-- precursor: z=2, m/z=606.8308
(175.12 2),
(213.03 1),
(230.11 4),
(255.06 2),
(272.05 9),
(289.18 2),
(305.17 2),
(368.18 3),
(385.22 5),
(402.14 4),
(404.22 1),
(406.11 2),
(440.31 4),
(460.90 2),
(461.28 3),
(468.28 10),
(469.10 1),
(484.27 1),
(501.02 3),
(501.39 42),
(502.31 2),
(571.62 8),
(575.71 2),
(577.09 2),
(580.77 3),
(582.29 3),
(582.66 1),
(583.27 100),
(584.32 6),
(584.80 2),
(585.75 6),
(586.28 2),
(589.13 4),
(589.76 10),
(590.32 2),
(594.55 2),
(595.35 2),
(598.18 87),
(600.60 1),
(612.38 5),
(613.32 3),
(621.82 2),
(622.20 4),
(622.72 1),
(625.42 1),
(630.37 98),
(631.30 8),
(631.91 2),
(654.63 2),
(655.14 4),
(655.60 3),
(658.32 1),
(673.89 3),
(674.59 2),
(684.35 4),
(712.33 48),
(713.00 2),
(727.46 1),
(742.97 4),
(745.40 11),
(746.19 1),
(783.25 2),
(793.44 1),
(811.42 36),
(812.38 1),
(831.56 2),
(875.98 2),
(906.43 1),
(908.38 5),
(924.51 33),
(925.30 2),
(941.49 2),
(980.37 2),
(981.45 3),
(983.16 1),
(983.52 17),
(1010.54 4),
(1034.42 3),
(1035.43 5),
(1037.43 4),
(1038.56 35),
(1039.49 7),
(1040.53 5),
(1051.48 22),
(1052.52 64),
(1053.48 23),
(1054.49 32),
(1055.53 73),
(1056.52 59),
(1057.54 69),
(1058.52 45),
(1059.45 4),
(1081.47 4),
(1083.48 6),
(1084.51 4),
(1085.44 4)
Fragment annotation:
ion	m/z
b2	583.27
y5	630.37
parent-H2O(2+)	598.18
b3	712.33
y4	501.39
b4	811.42
b6	1038.56
b5	924.51
y6	745.40
b1	468.28
y2-NH3	272.05
y5 iso1	631.30
b6 iso1	1039.49
b2 iso1	584.32
y3-NH3	385.22
y5-H2O	612.38
a3	684.35
y3	402.14
a6	1010.54
a1	440.31
y4 iso1	502.31
b4 iso1	812.38
b1 iso1	469.10
ID: [TMTpro]-YDEVLNR, firm, 99%
PTMs: a TMTpro tag on the N-terminus
Calculated monoisotopic mass: 1211.6471 Da
Explained intensity: 49%
Protein match: Protein translocase subunit SecA (secA, A0A291Q9L4)
Neutral mass: 1211.647 Da
Stretches of unproven order: none

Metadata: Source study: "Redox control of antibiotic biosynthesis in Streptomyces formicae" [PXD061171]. Source organism: Streptomyces formicae. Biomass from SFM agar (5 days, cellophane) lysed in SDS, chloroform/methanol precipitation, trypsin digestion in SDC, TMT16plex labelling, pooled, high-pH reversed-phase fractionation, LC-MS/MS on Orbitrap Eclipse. Recorded for this sample: material: whole-cell biomass; medium: SFM agar; time: 5 days growth. The proteins underwent trypsin digestion. Mass spectrometer Orbitrap Eclipse, fragmentation CID. Expect fragment mass errors of up to 0.5 m/z.